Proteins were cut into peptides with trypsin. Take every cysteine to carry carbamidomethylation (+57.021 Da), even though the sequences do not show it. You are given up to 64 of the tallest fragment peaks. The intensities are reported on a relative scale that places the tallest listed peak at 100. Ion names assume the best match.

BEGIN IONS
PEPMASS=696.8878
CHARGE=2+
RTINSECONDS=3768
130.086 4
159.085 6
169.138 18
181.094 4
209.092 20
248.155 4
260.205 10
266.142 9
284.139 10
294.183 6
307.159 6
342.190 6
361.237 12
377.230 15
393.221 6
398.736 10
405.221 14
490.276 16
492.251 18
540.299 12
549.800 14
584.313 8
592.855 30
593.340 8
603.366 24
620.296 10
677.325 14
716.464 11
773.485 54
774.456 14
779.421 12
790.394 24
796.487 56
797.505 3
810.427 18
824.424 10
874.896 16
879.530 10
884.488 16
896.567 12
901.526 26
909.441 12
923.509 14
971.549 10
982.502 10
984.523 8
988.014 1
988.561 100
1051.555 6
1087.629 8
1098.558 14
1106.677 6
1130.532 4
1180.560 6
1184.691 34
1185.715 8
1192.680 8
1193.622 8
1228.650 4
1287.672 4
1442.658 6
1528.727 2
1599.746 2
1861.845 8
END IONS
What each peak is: 260.205 = y2 +LK | 361.237 = y3 +T | 490.276 = y4 +E | 603.366 = y5 +L | 716.464 = y6 +L | 773.485 = y7 +G | 901.526 = y8 +Q | 988.561 = y9 +S | 1087.629 = y10 +V | 1184.691 = y11 +P | 592.855 = y11 2+ | 209.092 = b2 +[Gln->pyro-Glu]-QP | 405.221 = b4 +PV | 492.251 = b5 +S | 620.296 = b6 +Q | 677.325 = b7 +G | 790.394 = b8 +L | 130.086 = y1-NH3 | 884.488 = y8-NH3 | 971.549 = y9-NH3 | 584.313 = y11-NH3 2+ | 1228.650 = b12-H2O | 181.094 = a2 | 294.183 = PPV internal
Interpretation: [Gln->pyro-Glu]-QPPVSQGLLETLK
Match probability: 99%
Modified residues: cyclisation to pyroglutamate on the N-terminus
Calculated monoisotopic mass: 1391.7660 Da
Backbone bonds with an ion: 10 of 12
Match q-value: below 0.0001
Measured neutral mass: 1391.761 Da